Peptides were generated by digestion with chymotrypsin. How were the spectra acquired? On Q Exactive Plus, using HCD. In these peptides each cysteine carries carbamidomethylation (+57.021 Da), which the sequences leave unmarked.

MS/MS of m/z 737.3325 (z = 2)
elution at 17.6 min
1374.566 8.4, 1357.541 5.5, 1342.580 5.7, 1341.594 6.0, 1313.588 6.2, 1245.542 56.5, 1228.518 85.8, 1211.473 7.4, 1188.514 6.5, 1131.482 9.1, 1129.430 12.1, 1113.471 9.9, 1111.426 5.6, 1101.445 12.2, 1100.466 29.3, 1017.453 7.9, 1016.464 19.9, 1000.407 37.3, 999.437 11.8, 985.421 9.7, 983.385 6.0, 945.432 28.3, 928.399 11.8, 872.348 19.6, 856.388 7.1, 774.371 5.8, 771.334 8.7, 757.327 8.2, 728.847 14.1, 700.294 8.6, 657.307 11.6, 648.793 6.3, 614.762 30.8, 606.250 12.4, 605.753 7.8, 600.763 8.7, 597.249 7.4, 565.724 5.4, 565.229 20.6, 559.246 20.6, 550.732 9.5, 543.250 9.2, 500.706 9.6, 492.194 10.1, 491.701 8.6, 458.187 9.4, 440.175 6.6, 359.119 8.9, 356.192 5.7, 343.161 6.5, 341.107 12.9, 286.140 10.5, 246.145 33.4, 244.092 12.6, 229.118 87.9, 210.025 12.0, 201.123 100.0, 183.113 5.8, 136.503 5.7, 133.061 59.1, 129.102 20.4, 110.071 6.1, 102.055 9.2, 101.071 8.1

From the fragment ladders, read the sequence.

The neutral mass is 1472.650 Da for the 2+ precursor at m/z 737.3325.

y series from the C-terminal end, starting value H2O + H+ (19.018):
y1 133.061: +114.043 = N
y2 246.145: +113.084 = L/I
y ion 774.371: +528.226 = a stretch that the mass alone does not identify
y ion 945.432: +171.061 = a gap (could be G + N, in either order)
y ion 1016.464: +71.032 = A
y ion 1188.514: +172.050 = a gap (could be D + G, in either order)
y ion 1245.542: +57.028 = G
y ion 1374.566: +129.024 = E
Beyond the last y ion, up to the whole peptide (MH+): 99.09 = V

We read the b series from the N-terminus, starting from a proton (1.007):
b2 229.118: +228.111 = a gap (could be D + L/I, or E + V, or M + P, in either order)
b3 286.140: +57.022 = G
b4 343.161: +57.021 = G
b5 458.187: +115.026 = D
b ion 700.294: +242.107 = a gap (could be E + L/I, or N + Q, in either order)
b ion 856.388: +156.094 = R
b ion 985.421: +129.033 = E
b ion 1100.466: +115.045 = D
b ion 1228.518: +128.052 = Q
b ion 1341.594: +113.076 = L/I
Subtract the last b ion from the whole peptide (MH+, less water): 114.05 = N

Partial sequence: VEGGDA(171.061 Da)REDQLN. I and L are not distinguished.

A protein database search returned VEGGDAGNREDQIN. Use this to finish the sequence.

GN accounts for the 171.061 gap (calc. 171.064).
Peptide mass: 1472.649 Da (calculated).

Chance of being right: 0.99
Assignments:
- 133.061: y1
- 246.145: y2
- 774.371: y6
- 945.432: y8
- 1016.464: y9
- 1188.514: y11
- 1245.542: y12
- 1374.566: y13
- 229.118: b2
- 286.140: b3
- 343.161: b4
- 458.187: b5
- 700.294: b8
- 856.388: b9
- 985.421: b10
- 1100.466: b11
- 550.732: b11^2
- 1228.518: b12
- 614.762: b12^2
- 1341.594: b13
- 356.192: y3-H2O
- 928.399: y8-NH3
- 999.437: y9-NH3
- 1357.541: y13-NH3
- 440.175: b5-H2O
- 1211.473: b12-NH3
- 605.753: b12-H2O^2
- 606.250: b12-NH3^2
- 201.123: a2
- 244.092: int(DQ)
- 359.119: int(EGGD)
- 101.071: Imm-Q
- 102.055: Imm-E